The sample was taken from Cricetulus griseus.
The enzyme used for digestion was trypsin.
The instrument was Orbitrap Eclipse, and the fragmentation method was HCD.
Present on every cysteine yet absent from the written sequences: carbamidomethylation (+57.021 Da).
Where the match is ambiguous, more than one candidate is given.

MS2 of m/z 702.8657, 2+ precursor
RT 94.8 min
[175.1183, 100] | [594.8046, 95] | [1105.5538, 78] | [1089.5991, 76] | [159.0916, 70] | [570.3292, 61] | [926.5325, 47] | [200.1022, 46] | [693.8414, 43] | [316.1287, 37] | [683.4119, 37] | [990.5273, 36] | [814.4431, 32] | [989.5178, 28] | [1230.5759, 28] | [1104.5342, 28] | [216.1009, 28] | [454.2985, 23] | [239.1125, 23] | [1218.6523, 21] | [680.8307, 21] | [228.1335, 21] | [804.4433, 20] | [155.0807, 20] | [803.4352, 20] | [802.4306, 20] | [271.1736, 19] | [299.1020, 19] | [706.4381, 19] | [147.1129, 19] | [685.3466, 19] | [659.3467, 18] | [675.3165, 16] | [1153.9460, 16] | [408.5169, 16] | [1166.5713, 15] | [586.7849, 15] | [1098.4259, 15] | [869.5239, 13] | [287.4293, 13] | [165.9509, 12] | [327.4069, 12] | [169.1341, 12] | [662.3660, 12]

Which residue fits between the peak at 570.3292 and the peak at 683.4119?
The gap comes to 113.0827. The residue that fits is leucine or isoleucine (L/I), residue mass 113.0841.

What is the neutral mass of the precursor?
The neutral mass is 1403.717 Da, from (m/z − 1.00728) × 2.

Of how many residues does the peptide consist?
Number of residues: 12.

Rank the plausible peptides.
WEYGSVLPNALR
Match probability: 99%
Could also be: none in contention

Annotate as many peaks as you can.
159.09 is imm W | 175.12 is y1 | 271.17 is y2-NH3 | 316.13 is b2 | 570.33 is y5 | 683.41 is y6 | 869.52 is y8 | 926.53 is y9 | 1089.60 is y10 | 1218.65 is y11